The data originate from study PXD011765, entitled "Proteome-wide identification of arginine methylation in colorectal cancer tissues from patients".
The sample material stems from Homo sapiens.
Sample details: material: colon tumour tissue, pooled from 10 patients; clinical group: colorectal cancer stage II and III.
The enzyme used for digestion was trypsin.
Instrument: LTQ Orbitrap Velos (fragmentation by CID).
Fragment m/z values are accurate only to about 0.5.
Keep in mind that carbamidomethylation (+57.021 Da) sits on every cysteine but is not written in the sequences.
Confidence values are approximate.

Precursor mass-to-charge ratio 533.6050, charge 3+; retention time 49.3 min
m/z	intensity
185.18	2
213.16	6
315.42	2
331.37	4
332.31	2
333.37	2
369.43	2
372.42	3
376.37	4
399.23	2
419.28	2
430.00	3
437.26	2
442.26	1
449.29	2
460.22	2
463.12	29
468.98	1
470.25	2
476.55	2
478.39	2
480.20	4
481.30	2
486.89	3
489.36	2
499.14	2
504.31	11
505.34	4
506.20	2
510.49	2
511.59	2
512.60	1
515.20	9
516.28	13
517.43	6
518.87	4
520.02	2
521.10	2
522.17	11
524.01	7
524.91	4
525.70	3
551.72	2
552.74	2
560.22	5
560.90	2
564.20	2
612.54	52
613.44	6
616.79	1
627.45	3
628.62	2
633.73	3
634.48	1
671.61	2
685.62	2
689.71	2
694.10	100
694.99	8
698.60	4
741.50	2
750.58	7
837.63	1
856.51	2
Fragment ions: no assignments
Best candidate: unassigned
Neutral mass: 1597.793 Da